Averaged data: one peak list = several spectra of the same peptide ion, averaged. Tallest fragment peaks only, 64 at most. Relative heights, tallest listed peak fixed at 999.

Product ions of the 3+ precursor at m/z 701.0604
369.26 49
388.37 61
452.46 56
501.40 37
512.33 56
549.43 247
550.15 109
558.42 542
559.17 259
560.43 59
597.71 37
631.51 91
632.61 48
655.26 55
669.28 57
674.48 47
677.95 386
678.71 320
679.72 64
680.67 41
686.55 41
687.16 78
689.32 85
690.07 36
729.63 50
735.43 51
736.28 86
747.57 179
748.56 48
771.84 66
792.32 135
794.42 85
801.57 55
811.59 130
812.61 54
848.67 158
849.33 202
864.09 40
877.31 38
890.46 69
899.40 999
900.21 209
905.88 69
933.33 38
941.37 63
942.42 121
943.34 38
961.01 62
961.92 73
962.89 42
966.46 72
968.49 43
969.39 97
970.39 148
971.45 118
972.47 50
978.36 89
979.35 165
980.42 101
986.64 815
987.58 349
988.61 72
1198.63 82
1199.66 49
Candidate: [iTRAQ8plex]-TILDRPDGGAGLAGQTVR
Conf.: firm
Mods: an iTRAQ 8-plex tag on the N-terminus
Calculated mass: 2100.1594 Da
Protein match: Asparagine--tRNA ligase, cytoplasmic 1 (SYNC1, Q9SW96)
Protein's organism: Arabidopsis thaliana
Order not fixed by the main ion series: P6-D7, G8-A10, G11-L12, G14-Q15, T16-R18
Matched peaks: {"558.42": "b7^2+", "560.43": "y5", "631.51": "y6", "677.95": "y14^2+", "729.63": "b4-H2O", "735.43": "y15^2+", "736.28": "b12^2+", "747.57": "b4", "748.56": "b4 13C", "792.32": "y16^2+", "801.57": "y8", "848.67": "y17^2+", "864.09": "b15^2+", "986.64": "y11", "987.58": "y11 13C", "1198.63": "y13", "1199.66": "y13 13C"}

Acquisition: Origin (species): Arabidopsis thaliana. Fragmentation method: CID. Low-resolution MS/MS; allow 0.5 m/z on fragment masses.